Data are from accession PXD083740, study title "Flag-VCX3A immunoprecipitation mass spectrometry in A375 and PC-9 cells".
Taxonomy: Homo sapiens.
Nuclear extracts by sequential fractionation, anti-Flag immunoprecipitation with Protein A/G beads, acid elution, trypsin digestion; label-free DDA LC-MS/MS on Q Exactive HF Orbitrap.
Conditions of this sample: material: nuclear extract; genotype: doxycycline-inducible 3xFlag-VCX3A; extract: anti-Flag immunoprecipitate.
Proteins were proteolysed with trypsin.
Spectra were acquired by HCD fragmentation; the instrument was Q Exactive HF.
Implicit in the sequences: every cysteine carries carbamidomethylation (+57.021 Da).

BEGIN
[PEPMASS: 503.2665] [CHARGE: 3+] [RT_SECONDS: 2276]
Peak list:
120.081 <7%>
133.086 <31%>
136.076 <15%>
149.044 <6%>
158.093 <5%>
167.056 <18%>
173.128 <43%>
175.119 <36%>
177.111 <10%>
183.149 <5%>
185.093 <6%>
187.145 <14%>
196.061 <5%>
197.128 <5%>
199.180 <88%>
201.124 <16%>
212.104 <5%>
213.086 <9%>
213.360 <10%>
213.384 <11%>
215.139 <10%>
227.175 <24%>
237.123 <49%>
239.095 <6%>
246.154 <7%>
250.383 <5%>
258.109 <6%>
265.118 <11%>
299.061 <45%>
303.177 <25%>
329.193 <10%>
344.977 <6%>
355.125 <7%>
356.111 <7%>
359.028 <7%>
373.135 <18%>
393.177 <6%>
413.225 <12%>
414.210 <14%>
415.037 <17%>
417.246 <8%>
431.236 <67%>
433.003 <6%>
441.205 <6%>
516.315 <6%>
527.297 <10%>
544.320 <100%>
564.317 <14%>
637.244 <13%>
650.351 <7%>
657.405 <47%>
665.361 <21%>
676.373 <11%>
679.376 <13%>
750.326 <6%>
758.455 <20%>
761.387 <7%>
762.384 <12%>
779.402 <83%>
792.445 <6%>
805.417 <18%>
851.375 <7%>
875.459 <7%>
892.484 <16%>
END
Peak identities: y1 = 175.12; y2 = 303.18; y3 = 431.24; y4 = 544.32; y5 = 657.41; y6 = 758.46; b2 = 265.12; b3 = 393.18; b5 = 637.24; b6 = 750.33; b7 = 851.38; y1-NH3 = 158.09; y3-H2O = 413.23; y3-NH3 = 414.21; y4-NH3 = 527.30; a2 = 237.12; internal QED-H2O = 355.13; internal QED = 373.14; immonium Y = 136.08
Leading candidate: TYQEDLTLLQQR
Confidence: 90%
Molecular formula: C65H106N18O23
Calculated monoisotopic mass: 1506.7678 Da
Error: +6.5 ppm
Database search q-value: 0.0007
From protein: Pericentrin (PCNT, O95613)
Protein positions: 533-544
Likely also present: LLNTFLER, 2+, precursor 503.29. Ions: b2 = 227.18; y3 = 417.25; y4 = 564.32; y5 = 665.36; y6 = 779.40; y7 = 892.48